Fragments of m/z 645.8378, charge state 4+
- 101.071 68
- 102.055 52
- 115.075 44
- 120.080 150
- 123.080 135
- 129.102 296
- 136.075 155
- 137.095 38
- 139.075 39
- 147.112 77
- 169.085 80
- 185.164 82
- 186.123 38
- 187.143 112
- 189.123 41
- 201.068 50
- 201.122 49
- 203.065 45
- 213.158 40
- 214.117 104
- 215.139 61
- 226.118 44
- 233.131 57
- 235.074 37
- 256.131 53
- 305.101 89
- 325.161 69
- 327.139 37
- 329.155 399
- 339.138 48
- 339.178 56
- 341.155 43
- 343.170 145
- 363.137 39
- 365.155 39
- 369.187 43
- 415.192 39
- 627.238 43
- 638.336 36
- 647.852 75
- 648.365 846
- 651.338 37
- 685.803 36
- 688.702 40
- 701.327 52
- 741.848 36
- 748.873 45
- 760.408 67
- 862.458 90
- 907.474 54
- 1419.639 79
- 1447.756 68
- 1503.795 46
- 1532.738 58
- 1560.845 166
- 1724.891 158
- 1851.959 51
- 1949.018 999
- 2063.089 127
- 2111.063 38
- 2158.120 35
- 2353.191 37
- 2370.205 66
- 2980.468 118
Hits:
1) VNASM[Oxidation]LPQYIDRPVC[Carbamidomethyl]FVGKLEK (confidence 90%)
Modifications: oxidation on M5 and carbamidomethylation on C15
Share of listed intensity explained: 37%
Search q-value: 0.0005
Ions assigned:
mz,ion
147.112,y_1
1447.756,y_12
1560.845,y_13
862.458,y_14(2+)
1851.959,y_15
1949.018,y_16
214.117,b_2
129.102,y_1-H2O
2370.205,b_21-CH4SO
186.123,a_2
369.187,internal DRP
101.071,imm Q
102.055,imm E
120.080,imm F
136.075,imm Y

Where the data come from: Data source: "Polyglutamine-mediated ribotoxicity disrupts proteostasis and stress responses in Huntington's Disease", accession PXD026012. The study covers Homo sapiens and Mus musculus. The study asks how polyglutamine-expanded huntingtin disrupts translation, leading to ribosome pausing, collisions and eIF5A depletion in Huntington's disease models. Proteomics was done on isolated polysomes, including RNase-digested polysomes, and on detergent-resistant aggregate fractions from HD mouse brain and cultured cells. Sample details: method: HCD, Orbitrap MS/MS peak list (MaxQuant). Peptides were generated by digestion with trypsin. Processing: isotope clusters collapsed and converted to charge 1; other peaks left as measured.